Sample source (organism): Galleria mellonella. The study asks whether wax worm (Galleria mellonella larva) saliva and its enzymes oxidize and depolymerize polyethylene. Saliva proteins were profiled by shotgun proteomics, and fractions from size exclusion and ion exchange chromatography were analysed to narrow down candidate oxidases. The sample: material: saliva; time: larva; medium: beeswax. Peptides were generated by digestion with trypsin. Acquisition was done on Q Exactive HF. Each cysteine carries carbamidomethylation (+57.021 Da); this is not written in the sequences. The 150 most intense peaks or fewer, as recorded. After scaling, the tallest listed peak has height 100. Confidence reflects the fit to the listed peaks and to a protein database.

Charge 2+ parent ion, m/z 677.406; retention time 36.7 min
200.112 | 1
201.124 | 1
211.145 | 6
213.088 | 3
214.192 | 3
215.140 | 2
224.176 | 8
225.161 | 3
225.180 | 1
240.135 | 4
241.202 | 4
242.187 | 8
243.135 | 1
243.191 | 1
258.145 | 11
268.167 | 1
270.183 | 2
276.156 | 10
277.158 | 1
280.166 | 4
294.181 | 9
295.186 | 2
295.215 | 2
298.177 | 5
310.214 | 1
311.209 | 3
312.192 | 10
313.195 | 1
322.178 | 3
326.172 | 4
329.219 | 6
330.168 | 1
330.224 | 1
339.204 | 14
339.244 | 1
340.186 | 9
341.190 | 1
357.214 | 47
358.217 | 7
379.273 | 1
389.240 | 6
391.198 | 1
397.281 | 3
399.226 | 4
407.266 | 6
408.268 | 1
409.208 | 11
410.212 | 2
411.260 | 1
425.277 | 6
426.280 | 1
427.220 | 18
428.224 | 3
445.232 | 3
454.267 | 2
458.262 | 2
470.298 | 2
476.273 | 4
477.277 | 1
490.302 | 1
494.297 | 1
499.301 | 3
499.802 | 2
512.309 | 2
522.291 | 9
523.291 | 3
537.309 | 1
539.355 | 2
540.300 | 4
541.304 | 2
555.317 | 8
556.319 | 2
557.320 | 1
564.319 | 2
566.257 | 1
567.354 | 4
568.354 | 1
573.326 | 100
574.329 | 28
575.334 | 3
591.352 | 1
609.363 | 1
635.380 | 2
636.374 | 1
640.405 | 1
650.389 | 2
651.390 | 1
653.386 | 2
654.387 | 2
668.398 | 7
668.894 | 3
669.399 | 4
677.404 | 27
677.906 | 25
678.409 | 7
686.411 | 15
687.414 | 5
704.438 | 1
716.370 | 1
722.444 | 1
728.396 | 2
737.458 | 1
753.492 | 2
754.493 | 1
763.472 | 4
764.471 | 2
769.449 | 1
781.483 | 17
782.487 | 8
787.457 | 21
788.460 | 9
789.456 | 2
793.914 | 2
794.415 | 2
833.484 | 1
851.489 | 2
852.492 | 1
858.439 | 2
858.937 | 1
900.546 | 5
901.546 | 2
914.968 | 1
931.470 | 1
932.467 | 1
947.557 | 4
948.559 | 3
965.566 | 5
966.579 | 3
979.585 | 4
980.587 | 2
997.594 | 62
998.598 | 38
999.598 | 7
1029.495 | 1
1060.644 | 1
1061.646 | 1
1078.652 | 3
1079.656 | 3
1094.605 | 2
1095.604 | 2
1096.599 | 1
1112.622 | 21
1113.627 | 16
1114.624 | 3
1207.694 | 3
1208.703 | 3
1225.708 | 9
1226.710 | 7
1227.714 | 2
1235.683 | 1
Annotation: 573.326 = y_5, 997.594 = y_9, 357.214 = b_3, 998.598 = y_9 13C, 574.329 = y_5 13C, 677.404 = parent^2+, 677.906 = parent^2+ 13C, 787.457 = y_7, 1112.622 = y_10, 427.220 = internal DPIT, 781.483 = b_7, 1113.627 = y_10 13C, 686.411 = y_6, 339.204 = b_3-H2O, 258.145 = y_2-H2O, 276.156 = y_2, 312.192 = internal PIT, 788.460 = y_7 13C, 294.181 = internal PIT-H2O, 340.186 = b_3-NH3, 1225.708 = y_11, 555.317 = y_5-H2O, 782.487 = b_7 13C, 242.187 = b_2, 224.176 = b_2-H2O, 358.217 = b_3 13C, 999.598 = y_9 13C2, 678.409 = parent^2+ 13C2, 668.398 = b_6, 1226.710 = y_11 13C, 425.277 = internal PITI, 329.219 = a_3, 211.145 = internal PI, 389.240 = y_3, 965.566 = b_9, 900.546 = y_8, 298.177 = internal IPS, 687.414 = y_6 13C, 326.172 = internal LDP, 280.166 = internal IPS-H2O, 763.472 = b_7-H2O, 399.226 = internal TIPS, 476.273 = y_4, 669.399 = b_6 13C, 947.557 = b_9-H2O, 567.354 = b_5, 979.585 = y_9-H2O, 428.224 = internal DPIT 13C, 1114.624 = y_10 13C2, 1207.694 = b_11, 213.088 = internal DP, 1078.652 = b_10, 499.301 = y_9^2+, 948.559 = b_9-H2O 13C, 575.334 = y_5 13C2, 1079.656 = b_10 13C, 214.192 = a_2, 225.161 = b_2-NH3, 1208.703 = b_11 13C, 753.492 = a_7, 650.389 = b_6-H2O, 980.587 = y_9-H2O 13C, 901.546 = y_8 13C, 215.140 = internal IT, 764.471 = b_7-H2O 13C, 458.262 = y_4-H2O, 556.319 = y_5-H2O 13C, 1227.714 = y_11 13C2, 539.355 = a_5, 499.802 = y_9^2+ 13C, 1094.605 = y_10-H2O, 1095.604 = y_10-H2O 13C, 454.267 = b_4, 295.186 = internal PIT-H2O 13C, 243.135 = internal LE, 1060.644 = b_10-H2O, 609.363 = internal PITIPS, 341.190 = b_3-NH3 13C, 426.280 = internal PITI 13C, 754.493 = a_7 13C, 557.320 = y_5-H2O 13C2, 201.124 = internal SL, 1096.599 = y_10-H2O 13C2, 277.158 = y_2 13C, 640.405 = a_6, 568.354 = b_5 13C, 313.195 = internal PIT 13C, 330.168 = internal SLE, 651.390 = b_6-H2O 13C, 477.277 = y_4 13C, 411.260 = internal IPSL, 330.224 = a_3 13C, 1061.646 = b_10-H2O 13C, 769.449 = y_7-H2O, 225.180 = b_2-H2O 13C, 243.191 = b_2 13C
Peptide: KLDPITIPSLEK
Confidence in the match: 99%
Elemental formula: C62H108N14O19; Intensity explained: 87%; Cleavages seen: 11 of 11; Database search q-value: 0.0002; Precursor neutral mass: 1352.797 Da; Residues whose order the peaks leave open: none